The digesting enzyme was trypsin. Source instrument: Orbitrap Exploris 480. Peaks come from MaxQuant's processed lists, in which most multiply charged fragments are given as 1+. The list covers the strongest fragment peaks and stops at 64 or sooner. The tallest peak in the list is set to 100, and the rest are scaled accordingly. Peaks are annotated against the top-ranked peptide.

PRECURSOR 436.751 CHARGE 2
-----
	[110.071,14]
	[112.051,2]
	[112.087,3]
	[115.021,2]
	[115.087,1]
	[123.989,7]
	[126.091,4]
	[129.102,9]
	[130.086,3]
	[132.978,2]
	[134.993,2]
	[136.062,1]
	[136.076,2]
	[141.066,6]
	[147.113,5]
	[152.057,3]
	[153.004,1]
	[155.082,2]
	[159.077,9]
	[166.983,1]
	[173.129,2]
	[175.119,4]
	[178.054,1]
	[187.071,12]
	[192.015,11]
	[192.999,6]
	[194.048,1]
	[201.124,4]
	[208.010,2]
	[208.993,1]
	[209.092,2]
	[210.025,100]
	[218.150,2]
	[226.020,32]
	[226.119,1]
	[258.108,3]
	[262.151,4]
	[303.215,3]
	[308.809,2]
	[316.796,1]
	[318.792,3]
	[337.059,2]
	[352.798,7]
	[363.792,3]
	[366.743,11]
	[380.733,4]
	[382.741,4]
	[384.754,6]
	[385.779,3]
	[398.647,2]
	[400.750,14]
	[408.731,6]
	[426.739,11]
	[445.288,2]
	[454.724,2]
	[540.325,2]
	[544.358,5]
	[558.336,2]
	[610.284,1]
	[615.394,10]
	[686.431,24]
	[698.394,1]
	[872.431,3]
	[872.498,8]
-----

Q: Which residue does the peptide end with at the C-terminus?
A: That is lysine (K).

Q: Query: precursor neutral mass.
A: 871.487 Da, where the mass equals 2 times (m/z − 1.00728).

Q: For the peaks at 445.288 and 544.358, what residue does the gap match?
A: It works out to 99.070, which fits valine (V) (residue mass 99.068).

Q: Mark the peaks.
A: 147.11 -> y1+, 218.15 -> y2+, 445.29 -> y4+, 544.36 -> y5+, 615.39 -> y6+, 686.43 -> y7+, 187.07 -> b2+, 258.11 -> b3+, 129.10 -> y1-H2O+, 130.09 -> y1-NH3+, 201.12 -> y2-NH3+, 159.08 -> a2+, 872.50 -> precursor+, 112.09 -> Imm-R-NH3

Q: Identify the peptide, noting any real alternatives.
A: GEAAVRAAK
Confidence: very strong

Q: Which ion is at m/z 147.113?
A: The peak at m/z 147.113 belongs to y1+, i.e. the last residue (K), charge 1+.

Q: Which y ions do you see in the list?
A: y1, y2, y4, y5, y6 and y7.

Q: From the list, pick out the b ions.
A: b2 and b3.